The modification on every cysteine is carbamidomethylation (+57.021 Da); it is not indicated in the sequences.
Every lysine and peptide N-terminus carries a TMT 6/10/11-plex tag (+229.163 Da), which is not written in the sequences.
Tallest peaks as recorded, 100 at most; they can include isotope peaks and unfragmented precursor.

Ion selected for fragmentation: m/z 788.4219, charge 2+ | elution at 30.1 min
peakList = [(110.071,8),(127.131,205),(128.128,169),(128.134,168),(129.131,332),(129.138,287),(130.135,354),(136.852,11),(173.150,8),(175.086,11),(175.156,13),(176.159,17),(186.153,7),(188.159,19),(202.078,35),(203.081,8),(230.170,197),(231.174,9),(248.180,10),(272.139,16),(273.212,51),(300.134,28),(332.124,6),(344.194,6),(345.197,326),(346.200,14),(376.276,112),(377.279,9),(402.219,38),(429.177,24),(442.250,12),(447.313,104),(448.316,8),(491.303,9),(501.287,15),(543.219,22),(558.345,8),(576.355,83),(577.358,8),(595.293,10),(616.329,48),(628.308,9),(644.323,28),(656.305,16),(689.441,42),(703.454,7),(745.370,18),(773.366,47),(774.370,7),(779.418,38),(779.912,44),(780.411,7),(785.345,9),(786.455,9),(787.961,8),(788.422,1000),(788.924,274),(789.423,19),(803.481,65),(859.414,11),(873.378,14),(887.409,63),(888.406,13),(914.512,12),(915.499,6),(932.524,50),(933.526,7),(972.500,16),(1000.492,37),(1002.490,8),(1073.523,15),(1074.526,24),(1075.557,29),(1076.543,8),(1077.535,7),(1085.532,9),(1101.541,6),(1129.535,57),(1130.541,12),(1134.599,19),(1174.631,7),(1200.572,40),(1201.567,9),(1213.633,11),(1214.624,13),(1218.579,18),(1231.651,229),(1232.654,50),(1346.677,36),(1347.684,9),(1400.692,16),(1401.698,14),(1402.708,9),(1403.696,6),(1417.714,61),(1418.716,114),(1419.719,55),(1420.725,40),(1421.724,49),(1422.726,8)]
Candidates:
1. DPW(ox)ENIEAK - 0.90
Elemental formula: C65[13C]8H112N14[15N]2O22 | Error: -3.4 ppm | Intensity explained: 85% | Bonds covered: 8 of 8 | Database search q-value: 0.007 | Measured neutral mass: 1574.829 Da | Residues whose order the peaks leave open: none
Fragment annotation:
  376.28 y1
  447.31 y2
  576.36 y3
  689.44 y4
  803.48 y5
  932.52 y6
  1134.60 y7
  1231.65 y8
  616.33 y8(2+)
  345.20 b1
  442.25 b2
  644.32 b3
  773.37 b4
  887.41 b5
  1000.49 b6
  1129.54 b7
  1200.57 b8
  558.35 y3-H2O
  786.46 y5-NH3
  914.51 y6-H2O
  915.50 y6-NH3
  1213.63 y8-H2O
  1214.62 y8-NH3
  745.37 a4
  859.41 a5
  972.50 a6
  1101.54 a7
  779.42 p-H2O(2+)
  779.91 p-NH3(2+)
  788.42 p(2+)
  272.14 PW(ox)-CO internal
  300.13 PW(ox) internal
  332.12 W(ox)E internal
  429.18 PW(ox)E internal
  543.22 PW(ox)EN internal
  656.31 PW(ox)ENI internal
  785.35 PW(ox)ENIE internal
  230.17 intact tag
  127.13 reporter
  128.13 reporter
  128.13 reporter
  129.13 reporter
  129.14 reporter
  130.14 reporter
  231.17 intact tag M+1
  346.20 b1 M+1
  377.28 y1 M+1
  448.32 y2 M+1
  577.36 y3 M+1
  774.37 b4 M+1
  780.41 p-NH3(2+) M+1
  788.92 p(2+) M+1
  789.42 p(2+) M+2
  888.41 b5 M+1
  933.53 y6 M+1
  1130.54 b7 M+1
  1201.57 b8 M+1
  1232.65 y8 M+1

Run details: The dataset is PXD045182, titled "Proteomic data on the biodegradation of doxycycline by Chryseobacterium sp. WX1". Sample from Chryseobacterium sp. P567. Sample details: strain: WX1; material: cells; time: 24 h; medium: doxycycline degradation medium. Protease used: trypsin. Run on Orbitrap Exploris 480, fragmented with HCD.